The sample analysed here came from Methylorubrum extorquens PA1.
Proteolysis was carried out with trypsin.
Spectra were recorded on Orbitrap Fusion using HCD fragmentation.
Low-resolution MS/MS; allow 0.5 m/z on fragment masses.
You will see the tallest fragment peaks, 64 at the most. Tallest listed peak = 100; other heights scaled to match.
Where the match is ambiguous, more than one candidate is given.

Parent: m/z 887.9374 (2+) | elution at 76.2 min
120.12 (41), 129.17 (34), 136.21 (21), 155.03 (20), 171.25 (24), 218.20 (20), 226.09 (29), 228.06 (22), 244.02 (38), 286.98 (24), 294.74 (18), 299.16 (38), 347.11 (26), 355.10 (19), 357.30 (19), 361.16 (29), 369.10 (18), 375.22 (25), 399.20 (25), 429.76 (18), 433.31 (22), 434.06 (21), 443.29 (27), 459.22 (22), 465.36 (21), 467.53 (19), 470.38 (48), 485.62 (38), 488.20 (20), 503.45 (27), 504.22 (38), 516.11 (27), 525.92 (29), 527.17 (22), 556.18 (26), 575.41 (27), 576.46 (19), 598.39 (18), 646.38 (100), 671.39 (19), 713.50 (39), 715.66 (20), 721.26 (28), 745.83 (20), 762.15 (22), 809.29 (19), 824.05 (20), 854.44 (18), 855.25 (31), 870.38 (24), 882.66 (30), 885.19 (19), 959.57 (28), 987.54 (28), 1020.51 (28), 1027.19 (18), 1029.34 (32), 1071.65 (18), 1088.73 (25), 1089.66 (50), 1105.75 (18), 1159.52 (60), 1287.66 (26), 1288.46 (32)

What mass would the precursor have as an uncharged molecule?
The calculation (m/z − 1.00728) × 2 returns 1773.860 Da.

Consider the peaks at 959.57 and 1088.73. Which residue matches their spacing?
A gap of 129.16 fits glutamate (E), residue mass 129.04.

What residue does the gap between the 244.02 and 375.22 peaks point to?
Observed 131.20, residue mass 131.04, matched to methionine (M).

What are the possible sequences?
ATAMLGAAEAELAAAEER - 99%

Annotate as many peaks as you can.
155.03 (b2-H2O), 226.09 (b3-H2O), 244.02 (b3), 347.11 (a4), 357.30 (b4-H2O), 375.22 (b4), 433.31 (y3), 470.38 (b5-H2O), 488.20 (b5), 504.22 (y4), 527.17 (b6-H2O), 575.41 (y5), 598.39 (b7-H2O), 646.38 (y6), 959.57 (y9), 1088.73 (y10), 1159.52 (y11), 1287.66 (y13)

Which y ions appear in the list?
y3, y4, y5, y6, y9, y10, y11 and y13.

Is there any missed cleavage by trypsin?
None present.

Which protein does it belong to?
ATP-binding protein Uup (uup, A0AAX3W9Y0), residues 577 to 594 (not unique: other genes encoding it, 1).

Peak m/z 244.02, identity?
The identity of the m/z 244.02 peak is b3: the first 3 residues (ATA), charge 1+.